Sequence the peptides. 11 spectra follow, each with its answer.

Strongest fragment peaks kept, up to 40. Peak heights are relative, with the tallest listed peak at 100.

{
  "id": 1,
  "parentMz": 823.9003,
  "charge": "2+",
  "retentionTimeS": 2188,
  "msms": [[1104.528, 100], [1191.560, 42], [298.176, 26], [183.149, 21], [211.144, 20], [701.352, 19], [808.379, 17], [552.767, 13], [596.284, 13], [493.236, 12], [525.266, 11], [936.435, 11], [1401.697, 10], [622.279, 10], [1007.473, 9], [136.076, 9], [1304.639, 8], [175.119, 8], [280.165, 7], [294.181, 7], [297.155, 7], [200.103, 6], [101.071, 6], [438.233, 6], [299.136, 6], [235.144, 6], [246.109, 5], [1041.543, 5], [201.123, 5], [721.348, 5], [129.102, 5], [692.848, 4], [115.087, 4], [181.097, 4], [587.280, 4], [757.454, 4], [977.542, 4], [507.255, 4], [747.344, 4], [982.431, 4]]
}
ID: SGTPLSPAQSVESSGSR
Probability correct: 99%
Fragment ions: Imm-Q = 101.071; y1 = 175.119; PL-CO internal = 183.149; AQ internal = 200.103; LS internal = 201.123; PL internal = 211.144; b3 = 246.109; PLS-H2O internal = 280.165; PAQ internal = 297.155; PLS internal = 298.176; b5-H2O = 438.233; y5 = 493.236; b6-H2O = 525.266; y11++ = 552.767; y12-H2O++ = 587.280; y12++ = 596.284; y6 = 622.279; y14++ = 701.352; y7 = 721.348; y8 = 808.379; y9 = 936.435; y10 = 1007.473; y11 = 1104.528; y12 = 1191.560; y13 = 1304.639; y14 = 1401.697

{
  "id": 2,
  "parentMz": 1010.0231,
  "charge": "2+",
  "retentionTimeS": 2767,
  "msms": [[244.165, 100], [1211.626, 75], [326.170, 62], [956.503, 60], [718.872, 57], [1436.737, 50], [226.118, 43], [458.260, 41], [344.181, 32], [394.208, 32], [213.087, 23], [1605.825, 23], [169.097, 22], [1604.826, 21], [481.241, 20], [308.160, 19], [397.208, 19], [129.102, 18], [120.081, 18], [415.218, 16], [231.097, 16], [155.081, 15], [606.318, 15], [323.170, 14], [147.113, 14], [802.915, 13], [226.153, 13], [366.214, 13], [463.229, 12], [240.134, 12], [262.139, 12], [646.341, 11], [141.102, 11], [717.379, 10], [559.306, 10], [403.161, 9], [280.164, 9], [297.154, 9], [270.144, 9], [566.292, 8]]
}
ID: ETLAPAPGAPSAPAAASTPVDK
Probability correct: 99%
Fragment ions: y1-H2O = 129.102; AP-CO internal = 141.102; y1 = 147.113; PG internal = 155.081; AP internal = 169.097; b2-H2O = 213.087; APG internal = 226.118; b2 = 231.097; APA internal = 240.134; y2 = 262.139; APGA internal = 297.154; PAPG internal = 323.170; b3-H2O = 326.170; b3 = 344.181; PAPGA internal = 394.208; b4-H2O = 397.208; b4 = 415.218; y4 = 458.260; PGAPSA internal = 481.241; y5 = 559.306; y13++ = 606.318; y6 = 646.341; y7 = 717.379; y16++ = 718.872; y18++ = 802.915; y10 = 956.503; y13 = 1211.626; y16 = 1436.737; y18 = 1604.826; y18 M+1 = 1605.825

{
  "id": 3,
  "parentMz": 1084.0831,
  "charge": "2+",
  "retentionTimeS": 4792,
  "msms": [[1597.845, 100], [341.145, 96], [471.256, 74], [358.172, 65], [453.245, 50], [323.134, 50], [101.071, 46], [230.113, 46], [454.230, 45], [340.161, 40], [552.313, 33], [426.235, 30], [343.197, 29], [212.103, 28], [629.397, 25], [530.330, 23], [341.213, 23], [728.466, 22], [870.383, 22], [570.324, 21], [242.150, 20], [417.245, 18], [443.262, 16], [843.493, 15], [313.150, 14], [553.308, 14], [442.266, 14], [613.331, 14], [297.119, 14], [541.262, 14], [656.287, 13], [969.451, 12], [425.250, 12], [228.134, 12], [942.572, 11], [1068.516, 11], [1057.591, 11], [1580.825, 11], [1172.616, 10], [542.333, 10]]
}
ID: QTQLVPNTLDDVDVVLGNVK
Probability correct: 99%
Fragment ions: a1 = 101.071; b2-H2O = 212.103; b2 = 230.113; QL internal = 242.150; PNT internal = 313.150; b3-H2O = 340.161; b3-NH3 = 341.145; y3-NH3 = 343.197; b3 = 358.172; y4 = 417.245; PNTL internal = 426.235; TQLV internal = 442.266; a4 = 443.262; b4-H2O = 453.245; b4-NH3 = 454.230; b4 = 471.256; y5 = 530.330; PNTLD internal = 541.262; a5 = 542.333; b5-H2O = 552.313; b5 = 570.324; y6 = 629.397; PNTLDD internal = 656.287; y7 = 728.466; y8 = 843.493; y10 = 1057.591; y11 = 1172.616; y15-NH3 = 1580.825; y15 = 1597.845

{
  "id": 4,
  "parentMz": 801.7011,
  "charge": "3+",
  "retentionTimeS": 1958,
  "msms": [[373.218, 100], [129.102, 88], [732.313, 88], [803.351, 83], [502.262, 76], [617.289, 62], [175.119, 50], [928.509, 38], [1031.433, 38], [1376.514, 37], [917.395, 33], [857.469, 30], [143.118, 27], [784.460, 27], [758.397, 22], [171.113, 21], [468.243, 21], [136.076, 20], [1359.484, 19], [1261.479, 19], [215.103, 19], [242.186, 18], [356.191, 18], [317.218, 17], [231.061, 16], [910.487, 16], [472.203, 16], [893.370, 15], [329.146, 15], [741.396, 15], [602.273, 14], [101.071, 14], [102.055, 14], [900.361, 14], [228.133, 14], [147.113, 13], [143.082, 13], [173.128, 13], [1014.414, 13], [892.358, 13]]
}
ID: LKQEASTVAVDDDNNADDEPTR
Probability correct: 99%
Fragment ions: Imm-Q = 101.071; Imm-E = 102.055; VA-CO internal = 143.118; VA internal = 171.113; y1 = 175.119; VD internal = 215.103; DD internal = 231.061; b2 = 242.186; QEA internal = 329.146; y3-NH3 = 356.191; y3 = 373.218; y4 = 502.262; y5 = 617.289; y6 = 732.313; b7 = 758.397; y7 = 803.351; b8 = 857.469; y8-NH3 = 900.361; b9-H2O = 910.487; y8 = 917.395; b9 = 928.509; y9-NH3 = 1014.414; y9 = 1031.433; y11 = 1261.479; y12-NH3 = 1359.484; y12 = 1376.514

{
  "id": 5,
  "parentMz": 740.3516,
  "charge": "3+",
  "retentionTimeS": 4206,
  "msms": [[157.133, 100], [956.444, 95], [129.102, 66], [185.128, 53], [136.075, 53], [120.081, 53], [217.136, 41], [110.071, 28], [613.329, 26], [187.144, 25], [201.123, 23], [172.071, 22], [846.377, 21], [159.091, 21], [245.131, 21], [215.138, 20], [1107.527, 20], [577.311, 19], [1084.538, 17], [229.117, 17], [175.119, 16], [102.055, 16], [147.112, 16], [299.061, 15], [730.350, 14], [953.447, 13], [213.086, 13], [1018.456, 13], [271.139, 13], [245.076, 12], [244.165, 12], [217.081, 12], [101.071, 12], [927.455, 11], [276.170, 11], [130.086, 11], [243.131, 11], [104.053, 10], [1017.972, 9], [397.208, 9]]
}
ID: ALETIDEDTFKPESFFSSR
Probability correct: 90%
Fragment ions: Imm-E = 102.055; Imm-F = 120.081; a2 = 157.133; y1 = 175.119; b2 = 185.128; TI-CO internal = 187.144; ID-CO internal = 201.123; TI internal = 215.138; DT internal = 217.081; ID internal = 229.117; DE internal = 245.076; FK internal = 276.170; b4-H2O = 397.208; y6 = 730.350; y14++ = 846.377; y16++ = 953.447; y8 = 956.444; y17++ = 1017.972; y9 = 1084.538

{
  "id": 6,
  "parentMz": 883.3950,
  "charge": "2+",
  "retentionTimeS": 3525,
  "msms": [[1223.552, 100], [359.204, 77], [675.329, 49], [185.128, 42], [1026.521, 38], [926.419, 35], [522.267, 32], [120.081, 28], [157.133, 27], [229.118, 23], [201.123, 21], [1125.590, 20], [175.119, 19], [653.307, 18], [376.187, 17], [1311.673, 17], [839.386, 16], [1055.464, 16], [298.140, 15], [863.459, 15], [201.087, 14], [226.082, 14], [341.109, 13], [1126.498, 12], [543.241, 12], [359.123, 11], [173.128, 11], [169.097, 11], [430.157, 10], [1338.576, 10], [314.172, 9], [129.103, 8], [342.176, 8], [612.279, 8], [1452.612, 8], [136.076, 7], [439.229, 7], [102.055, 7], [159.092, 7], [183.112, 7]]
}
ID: LAENDPAESWMYPSR
Probability correct: 99%
Fragment ions: Imm-E = 102.055; Imm-Y = 136.076; a2 = 157.133; Imm-W = 159.092; PA internal = 169.097; y1 = 175.119; b2 = 185.128; AE internal = 201.087; PAE internal = 298.140; b3 = 314.172; y3-NH3 = 342.176; y3 = 359.204; AEND internal = 430.157; y4 = 522.267; b5 = 543.241; y10++ = 612.279; y5 = 653.307; y6 = 839.386; y7 = 926.419; y8 = 1055.464; y9 = 1126.498; y10 = 1223.552; y11 = 1338.576; y12 = 1452.612

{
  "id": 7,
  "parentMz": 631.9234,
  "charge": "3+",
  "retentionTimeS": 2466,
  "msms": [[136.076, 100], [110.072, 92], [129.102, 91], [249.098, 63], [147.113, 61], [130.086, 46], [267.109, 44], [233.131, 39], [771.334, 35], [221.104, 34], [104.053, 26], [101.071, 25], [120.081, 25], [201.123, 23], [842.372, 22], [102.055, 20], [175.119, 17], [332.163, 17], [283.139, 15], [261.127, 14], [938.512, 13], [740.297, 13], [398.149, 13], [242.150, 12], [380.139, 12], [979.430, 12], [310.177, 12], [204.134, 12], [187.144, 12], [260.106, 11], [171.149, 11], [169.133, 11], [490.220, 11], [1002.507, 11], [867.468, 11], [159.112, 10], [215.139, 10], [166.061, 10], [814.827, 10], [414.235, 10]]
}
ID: EHMQEEMHEQMSGYK
Probability correct: 90%
Fragment ions: Imm-Q = 101.071; a1 = 102.055; Imm-M = 104.053; Imm-H = 110.072; y1-H2O = 129.102; y1-NH3 = 130.086; Imm-Y = 136.076; y1 = 147.113; b2-H2O = 249.098; MQ internal = 260.106; b2 = 267.109; y2 = 310.177; b3-H2O = 380.139; b3 = 398.149; y8++ = 490.220; y12-NH3++ = 740.297; y7 = 842.372; y8 = 979.430

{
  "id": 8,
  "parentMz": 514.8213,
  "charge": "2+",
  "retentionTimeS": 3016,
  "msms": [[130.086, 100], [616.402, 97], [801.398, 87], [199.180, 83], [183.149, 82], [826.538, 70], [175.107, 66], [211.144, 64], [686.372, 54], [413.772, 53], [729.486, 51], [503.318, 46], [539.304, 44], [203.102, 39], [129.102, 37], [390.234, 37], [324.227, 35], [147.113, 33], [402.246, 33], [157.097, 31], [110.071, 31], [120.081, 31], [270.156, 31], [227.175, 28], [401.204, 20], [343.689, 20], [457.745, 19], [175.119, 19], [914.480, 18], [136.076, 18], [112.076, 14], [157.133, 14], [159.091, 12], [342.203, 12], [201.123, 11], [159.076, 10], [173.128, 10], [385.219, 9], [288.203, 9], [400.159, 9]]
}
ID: TTPLLIGSVK
Probability correct: 99%
Fragment ions: y1-H2O = 129.102; y1-NH3 = 130.086; y1 = 147.113; a2 = 175.107; b2 = 203.102; PLL internal = 324.227; y4 = 390.234; y8++ = 413.772; y5 = 503.318; y6 = 616.402; y7 = 729.486; y8 = 826.538

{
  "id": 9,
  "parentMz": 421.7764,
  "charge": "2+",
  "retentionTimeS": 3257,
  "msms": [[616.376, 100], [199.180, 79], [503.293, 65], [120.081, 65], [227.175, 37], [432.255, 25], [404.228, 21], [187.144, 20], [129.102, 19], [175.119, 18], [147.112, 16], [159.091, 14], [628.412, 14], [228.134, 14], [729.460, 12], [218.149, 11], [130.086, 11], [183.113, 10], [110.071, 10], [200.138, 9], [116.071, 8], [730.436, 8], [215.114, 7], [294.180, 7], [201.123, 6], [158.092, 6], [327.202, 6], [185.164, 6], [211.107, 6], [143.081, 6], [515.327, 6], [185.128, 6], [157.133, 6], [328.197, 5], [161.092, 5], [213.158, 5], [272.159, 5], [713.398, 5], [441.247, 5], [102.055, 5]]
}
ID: LLLASLGR
Probability correct: 99%
Fragment ions: LA-CO internal = 157.133; y1-NH3 = 158.092; y1 = 175.119; SL-H2O internal = 183.113; LA internal = 185.128; a2 = 199.180; SL internal = 201.123; y2-NH3 = 215.114; b2 = 227.175; LAS internal = 272.159; y3-NH3 = 328.197; y4 = 432.255; y5 = 503.293; y6 = 616.376; y7 = 729.460

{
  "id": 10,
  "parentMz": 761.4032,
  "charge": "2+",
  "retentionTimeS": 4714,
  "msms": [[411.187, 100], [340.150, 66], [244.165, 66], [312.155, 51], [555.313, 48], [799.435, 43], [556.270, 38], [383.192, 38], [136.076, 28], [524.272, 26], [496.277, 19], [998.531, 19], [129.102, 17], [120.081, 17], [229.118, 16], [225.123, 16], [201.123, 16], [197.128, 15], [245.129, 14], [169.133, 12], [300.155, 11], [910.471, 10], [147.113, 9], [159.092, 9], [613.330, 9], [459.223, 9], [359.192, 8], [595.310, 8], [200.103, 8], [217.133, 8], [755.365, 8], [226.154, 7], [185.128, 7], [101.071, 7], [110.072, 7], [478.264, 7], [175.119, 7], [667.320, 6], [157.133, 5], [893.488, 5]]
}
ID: (pyro)-QLDAIAQPFPVDPK
Probability correct: 99%
Fragment ions: Imm-Q = 101.071; Imm-F = 120.081; y1-H2O = 129.102; y1 = 147.113; AI-CO internal = 157.133; AI internal = 185.128; a2 = 197.128; AQ internal = 200.103; LD-CO internal = 201.123; PF-CO internal = 217.133; b2 = 225.123; y2-H2O = 226.154; LD internal = 229.118; y2 = 244.165; PF internal = 245.129; LDA internal = 300.155; a3 = 312.155; b3 = 340.150; y3 = 359.192; a4 = 383.192; b4 = 411.187; FPVD internal = 459.223; a5 = 496.277; b5 = 524.272; y5 = 555.313; b6 = 595.310; y7 = 799.435; y8-NH3 = 910.471; y9 = 998.531

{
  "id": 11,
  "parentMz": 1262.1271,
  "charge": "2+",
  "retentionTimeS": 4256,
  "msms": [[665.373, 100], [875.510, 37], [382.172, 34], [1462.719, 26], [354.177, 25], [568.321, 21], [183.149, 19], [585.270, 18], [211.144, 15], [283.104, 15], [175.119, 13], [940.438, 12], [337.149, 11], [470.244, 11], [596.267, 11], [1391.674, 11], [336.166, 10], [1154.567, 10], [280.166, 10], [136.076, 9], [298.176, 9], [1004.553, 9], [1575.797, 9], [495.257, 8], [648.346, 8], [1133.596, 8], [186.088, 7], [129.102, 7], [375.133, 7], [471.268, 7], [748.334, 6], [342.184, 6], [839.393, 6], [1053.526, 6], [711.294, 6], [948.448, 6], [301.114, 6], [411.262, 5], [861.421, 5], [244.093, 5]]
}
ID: LSPIMQDYIAEEEEPLPPPQAR
Probability correct: 98%
Fragment ions: Imm-Y = 136.076; y1 = 175.119; PI-CO internal = 183.149; PI internal = 211.144; QD internal = 244.093; b3-H2O = 280.166; b3 = 298.176; PIM internal = 342.184; MQD internal = 375.133; b4 = 411.262; PIMQ internal = 470.244; y4 = 471.268; y5 = 568.321; PIMQD internal = 585.270; y6-NH3 = 648.346; y6 = 665.373; PIMQDY internal = 748.334; y15-NH3++ = 861.421; y8 = 875.510; b8 = 948.448; y9 = 1004.553; y10 = 1133.596; y12 = 1391.674; y13 = 1462.719; y14 = 1575.797

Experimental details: In terms of species, the sample is from Drosophila melanogaster. Protease for the digest: trypsin. Instrument: Q Exactive, HCD.